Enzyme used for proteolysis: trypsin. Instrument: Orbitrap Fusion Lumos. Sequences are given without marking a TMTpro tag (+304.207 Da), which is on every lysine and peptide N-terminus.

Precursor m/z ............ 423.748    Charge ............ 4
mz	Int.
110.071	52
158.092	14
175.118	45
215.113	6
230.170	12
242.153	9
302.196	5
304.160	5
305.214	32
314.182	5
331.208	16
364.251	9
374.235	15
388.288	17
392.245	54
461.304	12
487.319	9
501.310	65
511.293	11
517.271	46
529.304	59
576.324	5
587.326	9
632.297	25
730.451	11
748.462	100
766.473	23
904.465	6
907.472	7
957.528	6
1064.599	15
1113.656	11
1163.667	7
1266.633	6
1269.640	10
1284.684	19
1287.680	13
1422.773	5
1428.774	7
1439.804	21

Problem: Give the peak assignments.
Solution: 175.12 [y1] | 331.21 [y3] | 517.27 [y5] | 632.30 [y6] | 1064.60 [y7] | 1163.67 [y8] | 392.25 [b1] | 529.30 [b2] | 158.09 [y1-NH3] | 215.11 [y2-NH3] | 314.18 [y3-NH3] | 511.29 [b2-H2O] | 364.25 [a1] | 501.31 [a2] | 110.07 [imm(H)] | 305.21 [whole tag]

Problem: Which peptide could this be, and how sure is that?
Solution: SHVKN(deam)GEVGR (99%)

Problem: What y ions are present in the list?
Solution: y1, y3, y5, y6, y7 and y8.

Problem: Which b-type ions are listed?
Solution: b1 and b2.